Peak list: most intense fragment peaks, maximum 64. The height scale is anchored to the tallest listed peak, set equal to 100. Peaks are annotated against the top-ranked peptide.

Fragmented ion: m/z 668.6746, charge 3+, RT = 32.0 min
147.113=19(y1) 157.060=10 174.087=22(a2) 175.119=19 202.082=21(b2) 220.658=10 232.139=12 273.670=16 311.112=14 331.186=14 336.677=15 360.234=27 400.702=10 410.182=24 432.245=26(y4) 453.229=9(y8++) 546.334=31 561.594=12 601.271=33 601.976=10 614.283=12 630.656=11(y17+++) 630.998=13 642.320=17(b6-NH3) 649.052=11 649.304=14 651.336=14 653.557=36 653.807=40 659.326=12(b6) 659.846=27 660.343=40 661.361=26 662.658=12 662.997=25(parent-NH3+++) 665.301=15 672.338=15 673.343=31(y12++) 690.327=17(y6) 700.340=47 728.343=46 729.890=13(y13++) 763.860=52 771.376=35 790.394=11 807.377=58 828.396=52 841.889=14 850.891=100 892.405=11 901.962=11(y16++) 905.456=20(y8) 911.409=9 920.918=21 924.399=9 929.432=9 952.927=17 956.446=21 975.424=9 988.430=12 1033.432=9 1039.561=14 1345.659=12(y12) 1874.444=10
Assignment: NSSEKLPTELSKEEPSTK
How sure: fairly confident
Alternative assignments: none close
Modifications: none; Formula: C84H142N22O34; Calculated mass: 2003.0059 Da; Matched intensity: 20%; From protein: Coilin (COIL, P38432); Position in protein: 270-287; Stretches of unproven order: S3-K5, P7-L10, S11-K12, P15-T17

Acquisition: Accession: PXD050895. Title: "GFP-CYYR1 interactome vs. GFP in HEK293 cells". The sample originates from Homo sapiens. Recorded for this sample: strain: HEK293; material: cell lysate; extract: GFP-Trap affinity pull-down. Protein digestion was performed with trypsin. Spectra were acquired by HCD fragmentation; the instrument was Q Exactive HF-X.